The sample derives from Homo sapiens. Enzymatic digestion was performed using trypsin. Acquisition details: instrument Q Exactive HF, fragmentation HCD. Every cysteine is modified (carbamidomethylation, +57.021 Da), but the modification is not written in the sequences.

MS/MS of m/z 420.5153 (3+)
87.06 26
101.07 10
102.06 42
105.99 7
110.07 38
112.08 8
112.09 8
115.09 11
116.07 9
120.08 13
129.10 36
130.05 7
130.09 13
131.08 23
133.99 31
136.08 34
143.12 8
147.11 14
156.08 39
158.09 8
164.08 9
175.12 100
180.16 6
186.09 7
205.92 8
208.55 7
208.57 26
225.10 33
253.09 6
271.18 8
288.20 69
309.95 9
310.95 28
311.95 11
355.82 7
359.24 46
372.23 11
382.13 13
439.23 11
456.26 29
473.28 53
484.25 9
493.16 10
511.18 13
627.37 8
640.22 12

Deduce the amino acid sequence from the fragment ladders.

The precursor appears at m/z 420.5153 with charge 3+; its neutral mass is 1258.524 Da.

Reading the y ions from the C-terminus, with water plus a proton (19.018) as the start:
y1 175.12: +156.10 = R
y2 288.20: +113.08 = L/I
y3 359.24: +71.04 = A
y4 473.28: +114.04 = N
Final y -> MH+: 786.25 = an unassigned stretch

Reading the b ions from the N-terminus, with a proton (1.007) as the start:
b2 253.09: +252.08 = a gap that may be D + H (this step gives no order)
b3 382.13: +129.04 = E
b4 511.18: +129.05 = E
b5 640.22: +129.04 = E

Across the two ladders, b 640.22 to the complement of y 473.28: 147.04 = M(+15.99)

These singly charged ions give only part of the sequence: [gap 252.08]EEEM[+15.9949]NALR. L stands for leucine or isoleucine, which have the same mass.

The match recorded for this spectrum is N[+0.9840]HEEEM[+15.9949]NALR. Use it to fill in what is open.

- N[+0.9840]H: calculated 252.086, observed 252.08
The whole peptide comes to 1258.525 Da, against 1258.524 measured.

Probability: 99%
Assignments: 175.12 y1+; 288.20 y2+; 473.28 y4+; 359.24 y3+; 102.06 imm E; 110.07 imm H; 225.10 a2+; 456.26 y4-NH3+; 87.06 imm N; 382.13 b3+; 511.18 b4+; 640.22 b5+; 493.16 b4-H2O+; 112.09 imm R-NH3; 271.18 y2-NH3+; 158.09 y1-NH3+; 186.09 internal-NA; 253.09 b2+